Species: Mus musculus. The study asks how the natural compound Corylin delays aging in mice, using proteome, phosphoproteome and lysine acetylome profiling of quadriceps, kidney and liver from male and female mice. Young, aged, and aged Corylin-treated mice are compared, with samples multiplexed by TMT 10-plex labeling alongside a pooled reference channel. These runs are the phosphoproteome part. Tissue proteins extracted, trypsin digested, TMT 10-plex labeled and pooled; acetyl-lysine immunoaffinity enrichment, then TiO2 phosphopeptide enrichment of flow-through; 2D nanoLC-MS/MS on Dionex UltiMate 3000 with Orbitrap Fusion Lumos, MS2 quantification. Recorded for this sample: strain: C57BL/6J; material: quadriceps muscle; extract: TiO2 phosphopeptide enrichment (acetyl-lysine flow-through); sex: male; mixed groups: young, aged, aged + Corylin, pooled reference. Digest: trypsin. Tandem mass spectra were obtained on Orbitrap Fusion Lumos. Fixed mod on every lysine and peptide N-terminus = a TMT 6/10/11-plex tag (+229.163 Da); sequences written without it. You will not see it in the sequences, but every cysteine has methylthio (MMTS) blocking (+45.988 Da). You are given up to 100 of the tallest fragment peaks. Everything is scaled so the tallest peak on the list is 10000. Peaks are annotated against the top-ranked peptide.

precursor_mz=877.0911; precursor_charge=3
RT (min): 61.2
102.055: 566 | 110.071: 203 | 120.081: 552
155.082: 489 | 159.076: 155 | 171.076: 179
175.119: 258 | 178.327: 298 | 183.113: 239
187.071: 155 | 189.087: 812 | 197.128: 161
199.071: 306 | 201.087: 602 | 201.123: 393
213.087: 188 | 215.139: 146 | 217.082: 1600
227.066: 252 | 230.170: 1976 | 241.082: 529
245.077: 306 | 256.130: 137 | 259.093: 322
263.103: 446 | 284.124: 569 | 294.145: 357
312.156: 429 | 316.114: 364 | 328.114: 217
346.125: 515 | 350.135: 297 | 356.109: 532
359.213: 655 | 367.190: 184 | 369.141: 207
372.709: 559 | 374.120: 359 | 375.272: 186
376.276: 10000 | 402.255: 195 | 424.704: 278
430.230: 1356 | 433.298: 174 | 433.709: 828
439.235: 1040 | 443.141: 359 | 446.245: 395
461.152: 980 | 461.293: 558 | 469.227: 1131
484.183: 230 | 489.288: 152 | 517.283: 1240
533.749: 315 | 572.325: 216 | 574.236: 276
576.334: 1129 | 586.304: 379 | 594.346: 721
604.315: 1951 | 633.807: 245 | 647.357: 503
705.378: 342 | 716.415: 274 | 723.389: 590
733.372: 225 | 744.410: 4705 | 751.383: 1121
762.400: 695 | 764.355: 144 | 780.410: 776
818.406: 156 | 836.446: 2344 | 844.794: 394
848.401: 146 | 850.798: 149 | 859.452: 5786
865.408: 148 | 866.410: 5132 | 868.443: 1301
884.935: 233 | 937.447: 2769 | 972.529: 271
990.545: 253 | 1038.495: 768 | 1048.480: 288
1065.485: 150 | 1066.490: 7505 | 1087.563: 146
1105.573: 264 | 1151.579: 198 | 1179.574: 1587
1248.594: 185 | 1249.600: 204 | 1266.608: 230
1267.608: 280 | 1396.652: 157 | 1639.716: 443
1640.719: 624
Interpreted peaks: 376.276 = y1 | 594.346 = y2 | 723.389 = y3 | 780.410 = y4 | 439.235 = y5++ | 990.545 = y6 | 1105.573 = y7 | 359.213 = b1 | 446.245 = b2 | 517.283 = b3 | 604.315 = b4 | 751.383 = b5 | 866.410 = b6 | 937.447 = b7 | 1066.490 = b8 | 1179.574 = b9 | 1266.608 = b10 | 1639.716 = b13 | 576.334 = y2-H2O | 705.378 = y3-H2O | 762.400 = y4-H2O | 859.452 = y5-H2O | 430.230 = y5-H2O++ | 972.529 = y6-H2O | 1087.563 = y7-H2O | 586.304 = b4-H2O | 733.372 = b5-H2O | 848.401 = b6-H2O | 1048.480 = b8-H2O | 1248.594 = b10-H2O | 489.288 = a3 | 1038.495 = a8 | 1151.579 = a9 | 155.082 = PG internal | 159.076 = SA internal | 183.113 = IS-H2O internal | 187.071 = DA internal | 189.087 = SE-CO internal | 199.071 = SE-H2O internal | 201.087 = AE internal | 201.123 = IS internal | 217.082 = SE internal | 227.066 = ED-H2O internal | 241.082 = EE-H2O internal | 245.077 = ED internal | 259.093 = EE internal | 263.103 = FD internal | 284.124 = PGE internal | 316.114 = DAE internal | 328.114 = SEE-H2O internal | 346.125 = SEE internal | 350.135 = SFD internal | 356.109 = EED-H2O internal | 374.120 = EED internal | 461.152 = SEED internal | 102.055 = E immonium | 120.081 = F immonium | 230.170 = cleaved tag | 1249.600 = b10-H2O isotope | 1267.608 = b10 isotope | 1640.719 = b13 isotope
Rank 1: ESASFDAEISEEDIPGEW[Dioxidation]K
How sure: probable, 90%
Lower-ranked matches: none
Modifications: dioxidation on W18
Calculated mass: 2628.2485 Da
Mass error: +1.1 ppm
Explained intensity: 77%
Protein match: Titin (Ttn, A2ASS6)
Taxon: Mus musculus
Measured neutral mass: 2628.251 Da
Order not shown by the fragments: none